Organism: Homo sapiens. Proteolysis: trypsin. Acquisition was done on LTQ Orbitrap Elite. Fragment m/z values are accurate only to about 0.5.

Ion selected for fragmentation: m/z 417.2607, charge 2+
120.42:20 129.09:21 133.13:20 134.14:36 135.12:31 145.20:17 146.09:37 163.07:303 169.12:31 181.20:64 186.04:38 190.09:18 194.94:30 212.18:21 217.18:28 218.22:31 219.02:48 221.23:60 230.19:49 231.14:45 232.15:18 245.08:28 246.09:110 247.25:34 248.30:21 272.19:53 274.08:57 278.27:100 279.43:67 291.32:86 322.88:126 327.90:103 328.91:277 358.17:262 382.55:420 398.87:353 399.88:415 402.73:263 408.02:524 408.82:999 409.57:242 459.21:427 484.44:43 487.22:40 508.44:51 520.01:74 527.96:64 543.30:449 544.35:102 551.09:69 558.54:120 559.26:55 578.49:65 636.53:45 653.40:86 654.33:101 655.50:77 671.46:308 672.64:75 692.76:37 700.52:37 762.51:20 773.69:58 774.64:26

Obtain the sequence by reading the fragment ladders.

Since the precursor at m/z 417.2607 has charge 2+, its neutral mass is 832.507 Da.

y ladder, starting at 19.018 for water plus a proton, read from the C-terminus:
y? 181.20: +162.18 = unidentified residues
y? 278.27: +97.07 = P
y? 543.30: +265.03 = possibly H + K/Q (order not shown)
y? 671.46: +128.16 = K/Q
Last y ion to MH+: 162.05 = unidentified residues

b ladder as read from the N-terminus, with a proton (1.007) as the base:
b? 291.32: +290.31 = unidentified residues
b? 459.21: +167.89 = possibly A + P (order not shown)
b? 653.40: +194.19 = possibly G + H, or P + P (order not shown)
Last b ion to whole peptide (MH+, less water): 162.10 = unidentified residues

Between the cleavages of b 459.21 and y 278.27, by the precursor mass: 97.04 = P

These singly charged ions give only part of the sequence: [162.05](K/Q)[167.89]PP[162.18].

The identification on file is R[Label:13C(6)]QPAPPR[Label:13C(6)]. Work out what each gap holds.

The gap of 162.05 is R[Label:13C(6)], calculated 162.121.
The gap of 167.89 is PA, calculated 168.090.
The gap of 162.18 is R[Label:13C(6)], calculated 162.121.
The whole peptide comes to 832.507 Da, against 832.507 measured.

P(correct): 99%
Annotation:
ion	m/z
y1-H2O	163.07
y1	181.20
b2-NH3	274.08
y2	278.27
b2	291.32
y3-NH3	358.17
precursor-H2O^2+	408.02
b4	459.21
y5	543.30
y5 M+1	544.35
b6-NH3	636.53
b6	653.40
y6-NH3	654.33
y6	671.46
y6 M+1	672.64